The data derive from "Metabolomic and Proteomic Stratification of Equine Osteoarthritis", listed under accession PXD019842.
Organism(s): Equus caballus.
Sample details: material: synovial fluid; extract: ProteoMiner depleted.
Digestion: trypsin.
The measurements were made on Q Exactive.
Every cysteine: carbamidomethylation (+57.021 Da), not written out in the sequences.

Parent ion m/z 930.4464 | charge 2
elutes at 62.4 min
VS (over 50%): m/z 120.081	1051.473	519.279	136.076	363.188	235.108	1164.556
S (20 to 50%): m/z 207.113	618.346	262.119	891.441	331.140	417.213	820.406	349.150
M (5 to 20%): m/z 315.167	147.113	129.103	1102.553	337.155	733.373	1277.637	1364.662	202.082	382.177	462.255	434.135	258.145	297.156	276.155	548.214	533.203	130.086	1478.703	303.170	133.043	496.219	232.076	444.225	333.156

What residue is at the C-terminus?
K (lysine).

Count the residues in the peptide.
Residues: 17.

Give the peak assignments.
y1 +K 147.113, y2 +E 276.155, y3 +S 363.188, y4 +V 462.255, y5 +G 519.279, y6 +V 618.346, y7 +D 733.373, y8 +S 820.406, y9 +A 891.441, y10 +C 1051.473, y11 +L 1164.556, y12 +L 1277.637, y13 +S 1364.662, y14 +N 1478.703, b2 +YA 235.108, b3 +F 382.177, b4 +N 496.219, y1-18 129.103, y1-17 130.086, y2-18 258.145, a2 207.113, internal NS 202.082, internal CA 232.076, internal FN 262.119, internal NSL-18 297.156, internal NSL 315.167, internal FNS-18 331.140, internal AFN 333.156, internal FNS 349.150, internal CASD 434.135, imm(F) 120.081, imm(C(cam)) 133.043, imm(Y) 136.076

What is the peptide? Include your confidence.
1) YAFNSLLCASDVGVSEK | confident, 99%